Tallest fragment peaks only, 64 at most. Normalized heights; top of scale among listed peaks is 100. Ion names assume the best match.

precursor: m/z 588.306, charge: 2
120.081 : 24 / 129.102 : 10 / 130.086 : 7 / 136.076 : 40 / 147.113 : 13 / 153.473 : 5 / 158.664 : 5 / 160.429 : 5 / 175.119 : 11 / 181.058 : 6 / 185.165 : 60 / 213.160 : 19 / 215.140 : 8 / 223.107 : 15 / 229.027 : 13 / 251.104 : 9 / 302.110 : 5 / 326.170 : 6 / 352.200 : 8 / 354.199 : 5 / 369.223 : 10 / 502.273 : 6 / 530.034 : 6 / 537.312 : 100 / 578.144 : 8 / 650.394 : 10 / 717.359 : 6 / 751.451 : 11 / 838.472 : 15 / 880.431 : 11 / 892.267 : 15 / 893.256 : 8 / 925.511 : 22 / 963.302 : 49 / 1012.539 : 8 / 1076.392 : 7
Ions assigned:
m/z 175.119: y1
m/z 369.223: y3
m/z 537.312: y5
m/z 650.394: y6
m/z 751.451: y7
m/z 838.472: y8
m/z 925.511: y9
m/z 1012.539: y10
m/z 251.104: b2
m/z 352.200: y3-NH3
m/z 223.107: a2
m/z 215.140: TL internal
m/z 136.076: immonium Y
Peptide: YSSSTLPAPPR
Estimated confidence: 0.99
PTMs: none
Theoretical neutral mass: 1174.5982 Da
Bonds covered: 8 of 10
From protein: Catenin delta-2 (CTNND2, Q9UQB3)
Position in protein: 254-264
Measured neutral mass: 1174.597 Da
Termini: one end was not made by the enzyme
Order not shown by the fragments: P7-A8

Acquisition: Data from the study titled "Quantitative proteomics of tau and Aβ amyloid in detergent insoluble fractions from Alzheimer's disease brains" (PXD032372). Origin (species): Homo sapiens. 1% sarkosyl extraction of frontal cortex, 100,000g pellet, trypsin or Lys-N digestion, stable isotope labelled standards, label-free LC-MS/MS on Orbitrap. The sample: material: frontal cortex; clinical group: Alzheimer's disease. The peptides come from proteins digested with trypsin. Precursors were fragmented using HCD; instrument: Orbitrap Eclipse.